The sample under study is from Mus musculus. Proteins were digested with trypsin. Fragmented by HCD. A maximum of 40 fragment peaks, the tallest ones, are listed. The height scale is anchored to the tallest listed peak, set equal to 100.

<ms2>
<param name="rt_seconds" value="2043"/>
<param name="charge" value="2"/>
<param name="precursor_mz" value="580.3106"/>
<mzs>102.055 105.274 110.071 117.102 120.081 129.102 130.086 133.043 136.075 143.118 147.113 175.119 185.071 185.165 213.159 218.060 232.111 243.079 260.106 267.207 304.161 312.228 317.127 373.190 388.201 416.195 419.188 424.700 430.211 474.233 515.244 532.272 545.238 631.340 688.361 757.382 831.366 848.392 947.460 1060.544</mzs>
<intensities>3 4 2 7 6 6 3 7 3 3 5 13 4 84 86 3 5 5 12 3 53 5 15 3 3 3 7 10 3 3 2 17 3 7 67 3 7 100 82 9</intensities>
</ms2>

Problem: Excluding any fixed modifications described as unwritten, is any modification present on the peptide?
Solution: Yes. The peptide carries the following: carbamidomethylation on C4.

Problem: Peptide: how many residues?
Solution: Peptide length = 10 residues.

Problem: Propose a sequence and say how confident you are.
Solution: VLVC[+57.0215]GVLDER (near certain)

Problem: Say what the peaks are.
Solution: y1 175.119 | y2 304.161 | y3 419.188 | y4 532.272 | y5 631.340 | y6 688.361 | y7 848.392 | y7++ 424.700 | y8 947.460 | y8++ 474.233 | y9 1060.544 | b2 213.159 | b3 312.228 | y4-NH3 515.244 | y7-NH3 831.366 | a2 185.165 | internal C[+57.0215]G 218.060 | internal VC[+57.0215]-CO 232.111 | internal VC[+57.0215] 260.106 | internal VC[+57.0215]G 317.127 | internal LVC[+57.0215] 373.190 | internal VC[+57.0215]GV 416.195 | internal LVC[+57.0215]G 430.211 | immonium E 102.055 | immonium C(cam) 133.043